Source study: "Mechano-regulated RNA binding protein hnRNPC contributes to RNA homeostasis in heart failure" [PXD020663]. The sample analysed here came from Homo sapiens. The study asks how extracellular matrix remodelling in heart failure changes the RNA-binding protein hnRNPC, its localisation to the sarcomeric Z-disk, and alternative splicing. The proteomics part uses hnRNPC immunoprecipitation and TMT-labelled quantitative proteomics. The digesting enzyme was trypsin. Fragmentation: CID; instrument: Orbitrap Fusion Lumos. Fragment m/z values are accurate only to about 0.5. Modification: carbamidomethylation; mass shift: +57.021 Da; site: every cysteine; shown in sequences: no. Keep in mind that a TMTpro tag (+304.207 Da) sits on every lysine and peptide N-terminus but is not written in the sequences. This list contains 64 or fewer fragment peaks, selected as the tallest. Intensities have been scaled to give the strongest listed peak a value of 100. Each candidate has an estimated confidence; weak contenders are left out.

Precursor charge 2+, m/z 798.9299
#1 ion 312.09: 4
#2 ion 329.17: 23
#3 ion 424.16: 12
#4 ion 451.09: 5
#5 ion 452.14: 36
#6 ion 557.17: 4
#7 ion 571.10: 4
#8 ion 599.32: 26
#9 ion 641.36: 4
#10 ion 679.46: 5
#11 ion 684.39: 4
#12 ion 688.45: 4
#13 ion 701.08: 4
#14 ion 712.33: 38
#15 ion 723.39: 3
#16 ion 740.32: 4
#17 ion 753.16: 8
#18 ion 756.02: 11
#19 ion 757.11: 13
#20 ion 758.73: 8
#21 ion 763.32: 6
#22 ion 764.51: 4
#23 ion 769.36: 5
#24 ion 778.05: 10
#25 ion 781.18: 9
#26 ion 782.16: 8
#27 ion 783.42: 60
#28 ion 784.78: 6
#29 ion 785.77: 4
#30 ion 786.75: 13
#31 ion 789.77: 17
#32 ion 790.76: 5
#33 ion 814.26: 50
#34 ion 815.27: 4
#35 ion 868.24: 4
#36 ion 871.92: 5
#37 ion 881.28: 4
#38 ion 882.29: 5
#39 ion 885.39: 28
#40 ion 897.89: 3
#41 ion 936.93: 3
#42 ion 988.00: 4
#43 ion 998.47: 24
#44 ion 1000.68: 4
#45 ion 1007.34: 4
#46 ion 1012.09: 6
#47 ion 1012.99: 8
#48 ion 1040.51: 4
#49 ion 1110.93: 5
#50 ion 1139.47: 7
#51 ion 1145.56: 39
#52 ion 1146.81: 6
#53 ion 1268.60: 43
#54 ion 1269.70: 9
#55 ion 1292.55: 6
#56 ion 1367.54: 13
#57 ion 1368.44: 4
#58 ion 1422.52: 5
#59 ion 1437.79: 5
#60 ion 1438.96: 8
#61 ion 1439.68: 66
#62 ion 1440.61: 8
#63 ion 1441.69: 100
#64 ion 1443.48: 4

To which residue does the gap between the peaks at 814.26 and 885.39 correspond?
A gap of 71.13 fits alanine (A), residue mass 71.04.

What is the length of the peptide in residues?
11 residues in total.

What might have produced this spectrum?
FFLAPCVEPGR (99%)

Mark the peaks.
329.17 [y3], 557.17 [y5], 814.26 [y7], 885.39 [y8], 998.47 [y9], 1145.56 [y10], 452.14 [b1], 599.32 [b2], 712.33 [b3], 783.42 [b4], 1040.51 [b6], 1139.47 [b7], 1268.60 [b8], 312.09 [y3-NH3], 424.16 [a1], 684.39 [a3], 789.77 [parent-H2O++], 815.27 [y7 M+1], 1269.70 [b8 M+1]

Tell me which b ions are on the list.
b1, b2, b3, b4, b6, b7 and b8.